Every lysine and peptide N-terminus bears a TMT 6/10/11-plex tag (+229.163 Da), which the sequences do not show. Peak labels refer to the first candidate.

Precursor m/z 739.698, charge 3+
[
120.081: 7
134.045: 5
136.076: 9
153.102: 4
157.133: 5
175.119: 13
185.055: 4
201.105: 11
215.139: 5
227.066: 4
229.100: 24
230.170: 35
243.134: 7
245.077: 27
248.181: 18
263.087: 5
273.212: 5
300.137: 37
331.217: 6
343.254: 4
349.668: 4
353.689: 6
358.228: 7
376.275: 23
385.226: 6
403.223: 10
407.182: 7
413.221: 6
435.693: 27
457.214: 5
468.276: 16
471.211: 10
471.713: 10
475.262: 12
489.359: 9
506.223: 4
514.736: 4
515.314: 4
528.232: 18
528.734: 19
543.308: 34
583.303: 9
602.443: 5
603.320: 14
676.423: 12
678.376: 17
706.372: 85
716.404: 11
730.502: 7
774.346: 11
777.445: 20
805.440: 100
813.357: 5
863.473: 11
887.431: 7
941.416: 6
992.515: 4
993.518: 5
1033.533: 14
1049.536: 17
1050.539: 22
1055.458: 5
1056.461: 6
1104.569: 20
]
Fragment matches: 230.170 tag ion, 435.693 b6++, 528.734 b8++ isotope, 528.232 b8++, 1049.536 y10, 468.276 b2, 603.320 y6, 175.119 y1, 475.262 y5, 716.404 y7, 863.473 y8, 471.713 b7++ isotope, 471.211 b7++, 583.303 b3, 120.081 immonium F, 407.182 b5++, 331.217 b1, 1056.461 b8 isotope, 941.416 b7, 813.357 b5, 1055.458 b8, 993.518 y9 isotope, 992.515 y9, 349.668 b4++
Peptide candidates:
1. THDDDGANLGEFLQAGATR 0.99
Molecular formula: C90[13C]4H146N27[15N]O34 | Share of listed intensity explained: 31% | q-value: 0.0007 | Precursor neutral mass: 2216.072 Da

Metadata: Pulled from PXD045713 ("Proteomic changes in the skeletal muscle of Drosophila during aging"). The sample comes from Drosophila melanogaster. Recorded for this sample: run type: fraction series; strain: w1118; material: thorax (skeletal muscle), male; mixed conditions: age 1 week and 8 weeks; fraction: 7. Cleavage enzyme: trypsin. These are HCD spectra acquired on Orbitrap Fusion.